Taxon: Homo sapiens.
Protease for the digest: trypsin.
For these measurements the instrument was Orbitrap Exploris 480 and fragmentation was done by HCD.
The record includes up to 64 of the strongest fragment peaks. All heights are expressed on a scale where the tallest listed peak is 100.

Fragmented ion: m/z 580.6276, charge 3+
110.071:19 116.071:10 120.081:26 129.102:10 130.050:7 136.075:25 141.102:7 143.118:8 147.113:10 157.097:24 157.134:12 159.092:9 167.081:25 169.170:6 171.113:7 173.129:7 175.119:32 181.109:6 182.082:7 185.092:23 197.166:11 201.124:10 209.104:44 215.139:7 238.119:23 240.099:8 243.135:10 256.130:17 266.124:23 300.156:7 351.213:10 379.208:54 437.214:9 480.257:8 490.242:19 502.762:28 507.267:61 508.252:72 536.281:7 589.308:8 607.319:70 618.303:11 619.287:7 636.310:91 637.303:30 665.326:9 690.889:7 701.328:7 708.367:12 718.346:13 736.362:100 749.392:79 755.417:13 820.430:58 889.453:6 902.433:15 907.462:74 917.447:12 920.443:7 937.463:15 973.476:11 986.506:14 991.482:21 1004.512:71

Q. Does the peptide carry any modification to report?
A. The answer is no.

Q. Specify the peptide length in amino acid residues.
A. It has 16 residues.

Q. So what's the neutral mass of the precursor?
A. 1738.861 Da, found by subtracting 1.00728 from the m/z and multiplying the difference by 3.

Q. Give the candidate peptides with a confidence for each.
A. AHGLEVEPSALEQGFR (high, 99%)

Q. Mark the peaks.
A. 175.119 -> y1; 507.267 -> y4; 636.310 -> y5; 749.392 -> y6; 820.430 -> y7; 907.462 -> y8; 1004.512 -> y9; 502.762 -> y9^2; 209.104 -> b2; 266.124 -> b3; 379.208 -> b4; 508.252 -> b5; 607.319 -> b6; 736.362 -> b7; 920.443 -> b9; 991.482 -> b10; 618.303 -> y5-H2O; 619.287 -> y5-NH3; 889.453 -> y8-H2O; 986.506 -> y9-H2O; 490.242 -> b5-H2O; 589.308 -> b6-H2O; 718.346 -> b7-H2O; 902.433 -> b9-H2O; 973.476 -> b10-H2O; 181.109 -> a2; 351.213 -> a4; 480.257 -> a5; 708.367 -> a7; 143.118 -> int. GL-CO; 157.097 -> int. PS-CO; 167.081 -> int. PS-H2O; 171.113 -> int. GL; 185.092 -> int. PS; 215.139 -> int. LE-CO; 238.119 -> int. PSA-H2O; 243.135 -> int. LE; 256.130 -> int. PSA; 300.156 -> int. GLE; 437.214 -> int. HGLE; 110.071 -> imm. H; 120.081 -> imm. F

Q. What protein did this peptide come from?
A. Haloacid dehalogenase-like hydrolase domain-containing protein 3 (HDHD3, Q9BSH5), residues 35 to 50.

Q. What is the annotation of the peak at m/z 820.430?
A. mz=820.430; ion=y7; description=the last 7 residues (ALEQGFR), charge 1+

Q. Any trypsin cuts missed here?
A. No, none.

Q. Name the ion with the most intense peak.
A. For m/z 736.362, the assignment is b7: the first 7 residues (AHGLEVE), charge 1+.